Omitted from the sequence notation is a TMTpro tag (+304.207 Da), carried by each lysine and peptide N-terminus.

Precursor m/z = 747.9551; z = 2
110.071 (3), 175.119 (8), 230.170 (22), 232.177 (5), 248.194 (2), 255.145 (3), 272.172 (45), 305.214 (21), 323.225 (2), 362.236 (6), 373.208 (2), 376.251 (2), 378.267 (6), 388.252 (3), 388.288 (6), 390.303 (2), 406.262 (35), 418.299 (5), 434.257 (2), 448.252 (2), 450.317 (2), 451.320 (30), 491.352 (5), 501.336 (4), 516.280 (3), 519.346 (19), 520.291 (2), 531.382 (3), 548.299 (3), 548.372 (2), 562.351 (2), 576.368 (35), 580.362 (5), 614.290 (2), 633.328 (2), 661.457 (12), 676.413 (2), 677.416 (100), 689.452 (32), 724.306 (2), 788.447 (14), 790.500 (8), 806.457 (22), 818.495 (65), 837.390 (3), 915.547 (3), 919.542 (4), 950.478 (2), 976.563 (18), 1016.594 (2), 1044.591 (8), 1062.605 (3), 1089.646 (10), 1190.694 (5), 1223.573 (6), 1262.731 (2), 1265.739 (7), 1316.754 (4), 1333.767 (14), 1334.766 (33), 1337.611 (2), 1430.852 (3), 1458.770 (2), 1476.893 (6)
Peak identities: 305.214: tag ion, 378.267: a(1), 406.262: b(1), 451.320: y(1), 491.352: a(2), 501.336: b(2)-H2O, 519.346: b(2), 548.372: a(3), 562.351: y(2)-H2O, 576.368: b(3), 580.362: y(2), 661.457: a(4), 677.416: y(3), 689.452: b(4), 788.447: y(4)-H2O, 790.500: a(5), 806.457: y(4), 818.495: b(5), 915.547: b(6), 919.542: y(5), 976.563: y(6), 1016.594: a(7), 1044.591: b(7), 1089.646: y(7)
Candidate peptides:
1. TLGIEPEK (confidence 99%)
Formula: C55[13C]14H117N11[15N]4O20
Monoisotopic mass: 1493.8950 Da
Precursor error: +0.4 ppm
Share of listed intensity explained: 67%
Bonds covered: 7 of 7
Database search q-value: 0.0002
From protein: THUMP domain-containing protein 1 (Thumpd1, Q99J36)
Protein positions: 132-139
Neutral mass: 1493.896 Da

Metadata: Species of origin: Mus musculus. Conditions of this sample: strain: C57BL/6J; genotype: wild type; mixed in run: ages 6, 15, 24 and 30 months. Digested with trypsin. The experiment used Orbitrap Fusion Lumos as its mass spectrometer.